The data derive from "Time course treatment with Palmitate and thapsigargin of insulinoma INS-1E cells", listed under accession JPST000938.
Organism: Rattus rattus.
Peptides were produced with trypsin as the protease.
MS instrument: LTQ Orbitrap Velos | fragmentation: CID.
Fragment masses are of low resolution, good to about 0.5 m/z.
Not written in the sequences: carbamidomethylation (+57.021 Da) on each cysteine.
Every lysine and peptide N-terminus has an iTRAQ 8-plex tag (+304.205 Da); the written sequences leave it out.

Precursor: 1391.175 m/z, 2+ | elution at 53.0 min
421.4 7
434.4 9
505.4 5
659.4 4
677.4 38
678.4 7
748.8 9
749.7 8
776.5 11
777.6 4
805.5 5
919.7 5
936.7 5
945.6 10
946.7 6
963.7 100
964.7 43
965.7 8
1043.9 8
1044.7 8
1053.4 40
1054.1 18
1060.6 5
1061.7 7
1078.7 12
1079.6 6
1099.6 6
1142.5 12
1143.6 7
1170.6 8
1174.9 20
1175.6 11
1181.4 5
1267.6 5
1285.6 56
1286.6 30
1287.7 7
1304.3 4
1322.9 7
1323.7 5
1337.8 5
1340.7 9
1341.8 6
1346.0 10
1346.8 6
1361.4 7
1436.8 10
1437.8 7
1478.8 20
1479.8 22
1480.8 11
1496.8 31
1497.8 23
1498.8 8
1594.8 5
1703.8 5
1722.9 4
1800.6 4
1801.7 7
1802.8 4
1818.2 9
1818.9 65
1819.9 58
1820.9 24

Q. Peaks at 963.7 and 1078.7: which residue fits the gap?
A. The two peaks differ by 115.0; this matches aspartate (D), residue mass 115.0.

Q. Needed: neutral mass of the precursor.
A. 2780.335 Da, the result of (m/z minus 1.00728) times 2.

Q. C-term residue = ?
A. R, that is, arginine.

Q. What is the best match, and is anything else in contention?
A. EAGDVCYADVYRDGTGVVEFVR (confidence 99%)

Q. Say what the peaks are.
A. 421.4 = y(3)+ | 434.4 = b(1)+ | 505.4 = b(2)+ | 659.4 = b(4)-H2O+ | 677.4 = b(4)+ | 678.4 = b(4)+ 13C | 748.8 = y(13)++ | 776.5 = b(5)+ | 777.6 = b(5)+ 13C | 805.5 = y(7)+ | 936.7 = b(6)+ | 945.6 = y(9)-H2O+ | 963.7 = y(9)+ | 964.7 = y(9)+ 13C | 1053.4 = y(18)++ | 1060.6 = y(10)-H2O+ | 1061.7 = y(10)-NH3+ | 1078.7 = y(10)+ | 1079.6 = y(10)+ 13C | 1099.6 = b(7)+ | 1142.5 = a(8)+ | 1170.6 = b(8)+ | 1174.9 = y(21)++ | 1267.6 = b(9)-H2O+ | 1285.6 = b(9)+ | 1286.6 = b(9)+ 13C | 1304.3 = b(21)++ | 1478.8 = y(13)-H2O+ | 1479.8 = y(13)-NH3+ | 1480.8 = y(13)-NH3+ 13C | 1496.8 = y(13)+ | 1497.8 = y(13)+ 13C | 1594.8 = y(14)-NH3+ | 1703.8 = b(12)+ | 1818.9 = b(13)+ | 1819.9 = b(13)+ 13C

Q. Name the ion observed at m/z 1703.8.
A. Peak at m/z 1703.8, assigned b(12)+: the first 12 residues (EAGDVCYADVYR), charge 1+.

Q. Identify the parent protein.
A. Serine/arginine-rich splicing factor 1 (Srsf1, A0A8I6GMR8, Rattus norvegicus), residues 143 to 164; the same sequence is also encoded elsewhere (other genes: 1).

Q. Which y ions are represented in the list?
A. y3, y7, y9, y10, y13, y18 and y21.